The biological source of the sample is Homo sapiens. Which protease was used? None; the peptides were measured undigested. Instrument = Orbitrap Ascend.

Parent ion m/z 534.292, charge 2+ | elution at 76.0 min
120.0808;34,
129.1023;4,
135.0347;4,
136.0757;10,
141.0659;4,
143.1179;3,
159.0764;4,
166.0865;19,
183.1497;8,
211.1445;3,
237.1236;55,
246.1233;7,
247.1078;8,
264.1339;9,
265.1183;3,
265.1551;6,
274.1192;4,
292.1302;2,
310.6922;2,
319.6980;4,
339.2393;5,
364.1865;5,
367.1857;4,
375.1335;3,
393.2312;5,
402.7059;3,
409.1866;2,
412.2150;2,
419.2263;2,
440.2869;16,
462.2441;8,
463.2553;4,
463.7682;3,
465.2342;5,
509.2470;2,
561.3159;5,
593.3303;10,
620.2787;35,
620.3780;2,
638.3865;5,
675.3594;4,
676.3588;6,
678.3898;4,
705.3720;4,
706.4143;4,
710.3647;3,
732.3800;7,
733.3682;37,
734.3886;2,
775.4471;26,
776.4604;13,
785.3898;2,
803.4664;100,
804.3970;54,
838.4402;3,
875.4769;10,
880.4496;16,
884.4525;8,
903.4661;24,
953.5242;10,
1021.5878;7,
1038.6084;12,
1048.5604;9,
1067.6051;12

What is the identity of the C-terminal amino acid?
Phenylalanine, written F.

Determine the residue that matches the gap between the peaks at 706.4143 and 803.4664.
Between the peaks lies a gap of 97.0521, matching proline (P), for which the residue mass is 97.0528.

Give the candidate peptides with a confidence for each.
TYPIKTPTF 99%

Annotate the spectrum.
166.09: y1; 364.19: y3; 465.23: y4; 593.33: y5; 706.41: y6; 803.47: y7; 265.12: b2; 393.23: y7-H2O 2+; 247.11: b2-H2O; 237.12: a2; 339.24: PIK internal; 440.29: PIKT internal; 638.39: PIKTPT internal; 120.08: imm F; 136.08: imm Y
Apparently also in the isolation window: RYDGQIAVF (2+), giving 265.16: y2; 620.28: b5; 733.37: b6; 804.40: b7; 903.47: b8